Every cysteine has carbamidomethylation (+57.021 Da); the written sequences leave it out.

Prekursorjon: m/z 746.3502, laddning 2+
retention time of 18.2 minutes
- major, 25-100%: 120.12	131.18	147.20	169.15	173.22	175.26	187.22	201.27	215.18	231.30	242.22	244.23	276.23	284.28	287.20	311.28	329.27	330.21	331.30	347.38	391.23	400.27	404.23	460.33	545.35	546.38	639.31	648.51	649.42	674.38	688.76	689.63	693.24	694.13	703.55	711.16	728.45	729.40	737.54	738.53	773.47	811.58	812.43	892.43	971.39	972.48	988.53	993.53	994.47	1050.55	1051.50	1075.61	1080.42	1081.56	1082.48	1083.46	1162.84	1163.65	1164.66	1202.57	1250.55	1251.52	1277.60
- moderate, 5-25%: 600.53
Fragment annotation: 545.35 y5 | 175.26 y1 | 674.38 y6 | 737.54 parent-H2O++ | 1202.57 b12 | 988.53 y9 | 173.22 a2 | 201.27 b2 | 546.38 y5 isotope | 1075.61 y10 | 391.23 y3 | 773.47 y7 | 330.21 b3
Top hit: SLESSSQVEPGTDR, probability 0.99
Elemental formula: C59H98N18O27 | Calculated mass: 1490.6849 Da | Intensity explained: 19% | Bond coverage: 10 of 13 | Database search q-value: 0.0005 | Order taken from the database: S1-L2, S6-Q7, P10-G11

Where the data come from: The biological material was derived from Homo sapiens. Digested with trypsin. Instrument used: Orbitrap Fusion. Fragmentation used: HCD. The fragment scans are low resolution (about ±0.5 m/z).